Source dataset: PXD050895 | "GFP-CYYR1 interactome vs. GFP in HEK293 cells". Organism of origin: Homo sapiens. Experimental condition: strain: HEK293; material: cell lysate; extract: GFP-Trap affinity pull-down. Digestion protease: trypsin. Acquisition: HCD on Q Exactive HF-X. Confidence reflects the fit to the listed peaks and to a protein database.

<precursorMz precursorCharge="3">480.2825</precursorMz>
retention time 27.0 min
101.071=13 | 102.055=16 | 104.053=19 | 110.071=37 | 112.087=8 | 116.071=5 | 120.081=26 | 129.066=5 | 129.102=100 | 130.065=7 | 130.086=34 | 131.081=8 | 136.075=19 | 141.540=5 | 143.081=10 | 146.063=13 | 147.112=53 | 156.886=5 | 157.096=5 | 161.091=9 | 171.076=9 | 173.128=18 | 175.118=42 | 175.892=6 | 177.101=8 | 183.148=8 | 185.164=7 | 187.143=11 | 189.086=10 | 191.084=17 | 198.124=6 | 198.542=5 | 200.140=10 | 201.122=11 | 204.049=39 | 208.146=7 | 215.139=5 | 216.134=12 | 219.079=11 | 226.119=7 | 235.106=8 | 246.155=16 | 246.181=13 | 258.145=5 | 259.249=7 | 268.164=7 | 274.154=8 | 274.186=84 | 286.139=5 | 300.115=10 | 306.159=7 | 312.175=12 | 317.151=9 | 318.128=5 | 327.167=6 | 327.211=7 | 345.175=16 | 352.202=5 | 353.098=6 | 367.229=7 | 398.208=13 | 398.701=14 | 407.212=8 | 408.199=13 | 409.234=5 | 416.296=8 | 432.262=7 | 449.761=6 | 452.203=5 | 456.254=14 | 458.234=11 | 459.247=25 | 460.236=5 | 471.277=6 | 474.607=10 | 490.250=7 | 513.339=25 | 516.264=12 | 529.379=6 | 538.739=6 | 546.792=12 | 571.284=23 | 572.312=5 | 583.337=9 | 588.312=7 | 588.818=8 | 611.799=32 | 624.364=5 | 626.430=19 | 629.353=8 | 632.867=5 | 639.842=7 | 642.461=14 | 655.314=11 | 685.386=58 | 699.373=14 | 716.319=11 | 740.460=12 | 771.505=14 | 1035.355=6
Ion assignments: 129.102 is y_1-H2O+ | 147.112 is y_1+ | 130.086 is y_1-NH3+ | 513.339 is y_5+ | 571.284 is b_5+ | 626.430 is y_6+ | 102.055 is E immonium | 699.373 is b_6+ | 456.254 is b_4+ | 398.701 is b_7-NH3++ | 398.208 is b_7-H2O++ | 246.181 is y_2+ | 740.460 is y_7+ | 474.607 is prec-NH3+++ | 588.818 is b_11-NH3++ | 407.212 is b_7++ | 112.087 is R-NH3 immonium | 327.211 is b_3+ | 632.867 is y_12-H2O++
Candidates, best first:
1. RAVEDKNIGPLVK (secure)
Modified residues: none
Theoretical neutral mass: 1437.8304 Da
Mass error: -3.3 ppm
Bonds covered: 8 of 12
Order taken from the database: R1-V3, G9-L11